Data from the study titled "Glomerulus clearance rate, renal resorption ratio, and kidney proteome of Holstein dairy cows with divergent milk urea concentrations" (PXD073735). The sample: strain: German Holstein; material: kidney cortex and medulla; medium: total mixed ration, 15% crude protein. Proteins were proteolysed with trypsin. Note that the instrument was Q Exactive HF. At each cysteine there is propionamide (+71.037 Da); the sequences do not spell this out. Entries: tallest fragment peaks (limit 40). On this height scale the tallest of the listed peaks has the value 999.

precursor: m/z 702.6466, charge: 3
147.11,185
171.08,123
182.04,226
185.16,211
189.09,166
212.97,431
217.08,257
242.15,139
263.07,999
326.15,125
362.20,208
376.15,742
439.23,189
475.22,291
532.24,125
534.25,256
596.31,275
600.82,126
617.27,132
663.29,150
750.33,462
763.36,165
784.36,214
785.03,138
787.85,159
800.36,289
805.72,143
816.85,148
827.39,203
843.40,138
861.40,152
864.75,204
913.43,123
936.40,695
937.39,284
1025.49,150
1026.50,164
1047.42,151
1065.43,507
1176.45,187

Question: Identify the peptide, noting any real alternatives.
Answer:
1. DM[+15.9949]IVGPGNLQEGESEGDSQK (confidence 99%)

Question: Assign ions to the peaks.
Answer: y1 at 147.11; int. ES-CO at 189.09; int. ES at 217.08; int. LQ at 242.15; b2 at 263.07; int. GPGN at 326.15; y3 at 362.20; b3 at 376.15; b4 at 475.22; b5 at 532.24; y5 at 534.25; y6 at 663.29; y7 at 750.33; y15++ at 787.85; b8 at 800.36; y9 at 936.40; y10-H2O at 1047.42; y10 at 1065.43; y11-NH3 at 1176.45

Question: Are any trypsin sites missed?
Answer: Missed cleavages: none.